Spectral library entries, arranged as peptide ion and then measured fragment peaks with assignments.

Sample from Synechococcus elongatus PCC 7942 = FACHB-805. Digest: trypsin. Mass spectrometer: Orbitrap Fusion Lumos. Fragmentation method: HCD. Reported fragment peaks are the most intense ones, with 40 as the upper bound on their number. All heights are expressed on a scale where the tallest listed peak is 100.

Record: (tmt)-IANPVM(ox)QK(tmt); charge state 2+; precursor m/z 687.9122
-----
175.1189;2
176.1596;2
188.1597;2
230.1703;41 (cleaved tag)
273.2125;2
301.2441;2
315.2594;16 (a1)
343.2543;21 (b1)
376.2758;7 (y1)
386.2963;3 (a2)
414.2914;16 (b2)
487.3081;3 (y2-NH3)
500.3392;8 (a3)
504.3344;7 (y2)
528.3342;23 (b3)
531.3705;4
587.3716;10 (y3-CH4SO)
613.3870;8
627.4408;2
634.8900;2
647.4002;6
651.3696;3 (y3)
655.4119;9
655.9136;100 (precursor-CH4SO^2+)
670.4445;9
679.8990;2
680.4000;7
696.4605;15 (a5)
724.4551;5 (b5)
783.4925;16 (y5-CH4SO)
807.4918;2 (b6-CH4SO)
847.4907;4 (y5)
897.5355;5 (y6-CH4SO)
968.5727;8 (y7-CH4SO)
1032.5697;3 (y7)
1081.6571;2
1152.6932;13
1153.6963;17
1216.6918;5
1217.6969;7
-----
Probability: 99%

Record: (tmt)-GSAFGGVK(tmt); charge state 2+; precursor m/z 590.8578
-----
136.0757;5
173.1496;4
175.1191;5
175.1561;5
186.1530;4
188.1597;6
230.1703;100 (cleaved tag)
287.1910;4 (b1)
305.1618;4
315.2586;9
331.2183;4
343.2544;9
361.2100;4
374.2235;5 (b2)
376.2757;37 (y1)
394.2366;4
428.3083;4
430.2871;4
444.3009;6
445.2597;7 (b3)
445.2969;5
489.2689;5
572.3596;4 (y4-NH3)
573.3351;7
576.3629;4
580.8467;16
649.3472;5 (b5)
706.3721;5 (b6)
736.4558;6 (y5)
805.4405;6 (b7)
807.4953;4 (y6)
823.4567;4
837.4655;14
950.5464;4
951.5483;9
1003.5556;8
1005.5685;9
1021.5740;16
1022.5838;34
1023.5822;59
-----
Probability: 99%

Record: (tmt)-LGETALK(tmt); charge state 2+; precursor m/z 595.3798
-----
173.1498;5
175.1191;9
176.1598;7
188.1599;8
202.0713;5
230.1706;100 (cleaved tag)
248.1811;8
272.1244;9
273.1084;14
315.2597;15 (a1)
343.2545;21 (b1)
344.1460;6
376.2761;29 (y1)
377.2391;12
393.2336;6
394.2370;10
400.2761;6 (b2)
447.3134;13
456.3396;5
489.3599;7 (y2)
493.3056;16
518.3508;14
524.3080;12
529.3184;9 (b3)
560.3970;8 (y3)
566.3589;5
586.3770;7 (precursor-H2O^2+)
589.3877;16
630.3665;5 (b4)
661.4446;9 (y4)
701.4030;8 (b5)
759.4937;5
814.4860;8 (b6)
846.5266;6
847.5096;16 (y6)
960.5929;9
1029.6537;8
1031.6439;10
1032.6300;32
1033.6326;42
-----
Probability: 99%